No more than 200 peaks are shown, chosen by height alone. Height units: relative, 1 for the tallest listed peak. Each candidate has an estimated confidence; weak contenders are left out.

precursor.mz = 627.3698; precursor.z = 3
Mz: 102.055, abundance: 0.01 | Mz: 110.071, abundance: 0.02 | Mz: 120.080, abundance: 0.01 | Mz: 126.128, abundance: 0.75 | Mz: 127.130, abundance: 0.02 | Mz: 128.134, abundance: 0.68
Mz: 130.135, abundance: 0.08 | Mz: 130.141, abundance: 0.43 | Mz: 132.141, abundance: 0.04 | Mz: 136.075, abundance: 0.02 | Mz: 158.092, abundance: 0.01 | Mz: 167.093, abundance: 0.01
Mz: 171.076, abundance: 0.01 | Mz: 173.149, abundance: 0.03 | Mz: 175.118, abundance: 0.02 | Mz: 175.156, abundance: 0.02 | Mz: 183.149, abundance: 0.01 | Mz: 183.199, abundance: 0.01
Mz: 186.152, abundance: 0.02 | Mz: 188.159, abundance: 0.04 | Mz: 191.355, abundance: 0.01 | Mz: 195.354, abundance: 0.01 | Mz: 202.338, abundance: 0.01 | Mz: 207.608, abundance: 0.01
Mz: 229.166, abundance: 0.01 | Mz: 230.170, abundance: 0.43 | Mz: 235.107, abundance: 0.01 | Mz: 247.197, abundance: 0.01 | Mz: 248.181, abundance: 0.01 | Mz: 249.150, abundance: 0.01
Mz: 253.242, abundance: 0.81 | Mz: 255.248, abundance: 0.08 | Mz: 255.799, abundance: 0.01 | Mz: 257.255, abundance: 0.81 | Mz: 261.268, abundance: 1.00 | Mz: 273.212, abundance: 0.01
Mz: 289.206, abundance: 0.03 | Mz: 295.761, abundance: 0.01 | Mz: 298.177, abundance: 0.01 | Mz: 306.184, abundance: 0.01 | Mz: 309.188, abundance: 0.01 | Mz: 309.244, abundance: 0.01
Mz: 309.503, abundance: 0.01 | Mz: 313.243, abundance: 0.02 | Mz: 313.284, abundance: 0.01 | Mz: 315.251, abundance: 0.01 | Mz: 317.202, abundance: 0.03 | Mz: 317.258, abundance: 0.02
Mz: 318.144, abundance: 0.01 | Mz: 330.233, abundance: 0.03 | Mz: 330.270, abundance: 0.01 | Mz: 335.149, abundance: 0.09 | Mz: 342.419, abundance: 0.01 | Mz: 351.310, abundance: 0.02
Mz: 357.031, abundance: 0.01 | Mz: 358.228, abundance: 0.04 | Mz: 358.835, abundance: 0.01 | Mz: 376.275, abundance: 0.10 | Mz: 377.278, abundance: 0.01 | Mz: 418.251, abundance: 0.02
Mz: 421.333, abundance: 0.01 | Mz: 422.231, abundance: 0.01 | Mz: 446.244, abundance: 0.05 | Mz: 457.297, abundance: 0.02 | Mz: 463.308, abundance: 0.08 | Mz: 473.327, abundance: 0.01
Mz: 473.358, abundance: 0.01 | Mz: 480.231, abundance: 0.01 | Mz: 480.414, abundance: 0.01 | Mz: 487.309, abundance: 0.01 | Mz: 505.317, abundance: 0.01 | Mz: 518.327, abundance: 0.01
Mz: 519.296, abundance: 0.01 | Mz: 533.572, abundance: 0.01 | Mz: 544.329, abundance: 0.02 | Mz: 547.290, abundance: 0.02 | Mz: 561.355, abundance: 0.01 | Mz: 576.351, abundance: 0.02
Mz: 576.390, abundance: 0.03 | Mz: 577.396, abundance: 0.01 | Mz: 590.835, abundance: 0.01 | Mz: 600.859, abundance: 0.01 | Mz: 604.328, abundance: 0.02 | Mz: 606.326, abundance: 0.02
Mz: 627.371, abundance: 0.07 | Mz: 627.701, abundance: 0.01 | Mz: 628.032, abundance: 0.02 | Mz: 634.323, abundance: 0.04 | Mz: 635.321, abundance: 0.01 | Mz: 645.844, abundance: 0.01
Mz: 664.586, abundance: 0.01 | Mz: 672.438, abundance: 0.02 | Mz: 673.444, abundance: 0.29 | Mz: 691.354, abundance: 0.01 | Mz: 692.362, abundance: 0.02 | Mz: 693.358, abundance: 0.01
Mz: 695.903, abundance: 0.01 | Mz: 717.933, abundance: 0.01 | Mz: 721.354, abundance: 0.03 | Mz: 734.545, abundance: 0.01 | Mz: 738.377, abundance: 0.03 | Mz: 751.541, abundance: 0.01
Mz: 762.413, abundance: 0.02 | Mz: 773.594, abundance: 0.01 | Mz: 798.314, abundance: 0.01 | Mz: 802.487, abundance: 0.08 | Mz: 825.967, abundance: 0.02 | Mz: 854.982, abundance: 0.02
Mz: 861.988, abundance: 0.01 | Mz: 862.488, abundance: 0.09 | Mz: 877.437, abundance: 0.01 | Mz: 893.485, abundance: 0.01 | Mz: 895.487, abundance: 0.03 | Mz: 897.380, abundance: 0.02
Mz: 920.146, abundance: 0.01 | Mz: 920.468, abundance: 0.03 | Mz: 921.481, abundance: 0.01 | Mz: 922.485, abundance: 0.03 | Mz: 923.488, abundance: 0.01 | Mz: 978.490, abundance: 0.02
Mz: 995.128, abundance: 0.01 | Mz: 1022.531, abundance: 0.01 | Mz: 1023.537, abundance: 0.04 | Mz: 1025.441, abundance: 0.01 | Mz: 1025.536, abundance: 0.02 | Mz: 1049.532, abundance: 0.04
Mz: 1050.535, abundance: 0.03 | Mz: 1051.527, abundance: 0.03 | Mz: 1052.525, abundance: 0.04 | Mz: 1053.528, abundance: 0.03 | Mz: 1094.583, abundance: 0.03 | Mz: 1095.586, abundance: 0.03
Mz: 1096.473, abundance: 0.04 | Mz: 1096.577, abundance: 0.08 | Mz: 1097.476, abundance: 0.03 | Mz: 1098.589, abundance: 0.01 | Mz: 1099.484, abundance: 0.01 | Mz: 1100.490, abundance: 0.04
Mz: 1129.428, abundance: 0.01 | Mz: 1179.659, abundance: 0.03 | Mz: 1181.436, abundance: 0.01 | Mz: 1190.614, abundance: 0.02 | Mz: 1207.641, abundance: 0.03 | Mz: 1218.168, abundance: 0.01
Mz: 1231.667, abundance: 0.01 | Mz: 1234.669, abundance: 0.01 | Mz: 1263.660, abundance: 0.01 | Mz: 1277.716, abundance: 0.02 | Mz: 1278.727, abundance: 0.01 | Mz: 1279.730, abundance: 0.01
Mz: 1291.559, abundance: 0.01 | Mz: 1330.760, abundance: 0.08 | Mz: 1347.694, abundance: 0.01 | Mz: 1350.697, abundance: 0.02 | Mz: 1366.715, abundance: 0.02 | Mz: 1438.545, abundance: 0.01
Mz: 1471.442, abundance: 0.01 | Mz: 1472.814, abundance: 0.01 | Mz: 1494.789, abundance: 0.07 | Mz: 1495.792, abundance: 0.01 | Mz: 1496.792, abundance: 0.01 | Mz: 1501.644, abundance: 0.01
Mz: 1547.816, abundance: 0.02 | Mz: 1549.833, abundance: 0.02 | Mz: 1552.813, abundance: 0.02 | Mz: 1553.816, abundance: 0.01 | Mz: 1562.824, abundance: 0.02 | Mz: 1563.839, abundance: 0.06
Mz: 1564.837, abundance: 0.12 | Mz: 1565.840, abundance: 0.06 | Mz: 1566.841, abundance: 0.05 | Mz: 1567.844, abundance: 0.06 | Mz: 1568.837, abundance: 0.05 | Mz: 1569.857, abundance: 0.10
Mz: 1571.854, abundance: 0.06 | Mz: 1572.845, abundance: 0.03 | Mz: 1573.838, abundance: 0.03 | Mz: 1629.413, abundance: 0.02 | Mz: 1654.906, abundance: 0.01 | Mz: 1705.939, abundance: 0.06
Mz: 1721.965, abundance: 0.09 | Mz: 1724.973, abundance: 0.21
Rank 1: (+229.16)-SETSSK(+229.16)EPLSK(+229.16) (90%)
Calculated monoisotopic mass: 1879.0871 Da
Mass error: +0.3 ppm
Share of listed intensity explained: 36%
Precursor neutral mass: 1879.088 Da
Labelled peaks: 102.055 (immonium E), 126.128 (tag reporter), 127.130 (tag reporter), 128.134 (tag reporter), 130.135 (tag reporter), 130.141 (tag reporter), 230.170 (cleaved tag), 289.206 (a_1), 317.202 (b_1), 376.275 (y_1), 377.278 (y_1 iso1), 418.251 (a_2), 446.244 (b_2), 463.308 (y_2), 519.296 (a_3), 547.290 (b_3), 576.390 (y_3), 577.396 (y_3 iso1), 604.328 (b_7^2), 606.326 (a_4), 627.371 (prec^3), 627.701 (prec^3 iso1), 628.032 (prec^3 iso2), 634.323 (b_4), 635.321 (b_4 iso1), 673.444 (y_4), 693.358 (a_5), 717.933 (y_9^2), 721.354 (b_5), 802.487 (y_5)

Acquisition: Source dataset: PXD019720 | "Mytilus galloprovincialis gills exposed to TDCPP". Sample source (organism): Mytilus galloprovincialis. Experimental condition: run type: fraction series; material: gills; mixed conditions: control, solvent control (acetone) and TDCPP 10 µg/L at 7 and 28 days; extract: high pH reversed-phase peptide fraction; fraction: fraction 4. Protease: trypsin. Analysis was carried out on LTQ Orbitrap Elite.